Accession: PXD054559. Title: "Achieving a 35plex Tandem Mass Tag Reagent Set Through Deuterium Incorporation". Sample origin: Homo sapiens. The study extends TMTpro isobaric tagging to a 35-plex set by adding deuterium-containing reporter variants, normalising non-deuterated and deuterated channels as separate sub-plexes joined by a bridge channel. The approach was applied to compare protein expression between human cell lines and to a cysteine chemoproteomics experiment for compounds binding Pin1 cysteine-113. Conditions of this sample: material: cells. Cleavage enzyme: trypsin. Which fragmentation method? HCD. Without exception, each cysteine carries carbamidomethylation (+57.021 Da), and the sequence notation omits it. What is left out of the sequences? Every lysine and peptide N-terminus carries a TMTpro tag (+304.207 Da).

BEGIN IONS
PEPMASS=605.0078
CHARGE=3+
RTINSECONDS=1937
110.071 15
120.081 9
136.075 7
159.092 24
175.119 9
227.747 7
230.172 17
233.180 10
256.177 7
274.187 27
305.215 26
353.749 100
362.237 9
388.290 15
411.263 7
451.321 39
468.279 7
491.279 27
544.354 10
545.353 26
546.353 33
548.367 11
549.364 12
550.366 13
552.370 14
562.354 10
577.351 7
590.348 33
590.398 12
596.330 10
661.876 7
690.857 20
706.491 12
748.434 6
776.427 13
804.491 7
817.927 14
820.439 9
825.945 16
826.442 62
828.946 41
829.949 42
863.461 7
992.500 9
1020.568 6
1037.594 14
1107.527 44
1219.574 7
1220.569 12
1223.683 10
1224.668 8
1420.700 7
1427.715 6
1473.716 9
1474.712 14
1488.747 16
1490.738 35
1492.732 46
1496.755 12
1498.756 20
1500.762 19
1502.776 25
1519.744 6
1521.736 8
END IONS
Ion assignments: 451.321 is y1, 706.491 is y3, 353.749 is y3(2+), 411.263 is y4(2+), 1037.594 is y6, 1223.683 is y7, 661.876 is y8(2+), 362.237 is b1, 491.279 is b2, 590.348 is b3, 776.427 is b4, 863.461 is b5, 992.500 is b6, 1107.527 is b7, 590.398 is y2-NH3, 804.491 is y4-NH3, 1020.568 is y6-NH3, 562.354 is a3, 748.434 is a4, 159.092 is imm. W, 305.215 is intact tag
Peptide call: GEVWSEDVRK (secure, 99%)
Modified residues: only the fixed ones; Monoisotopic mass: 1812.0027 Da; Mass error: -0.6 ppm; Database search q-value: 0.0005; Source protein: Mitochondrial intermediate peptidase (MIPEP, Q99797); Protein positions: 410-419; Species: Homo sapiens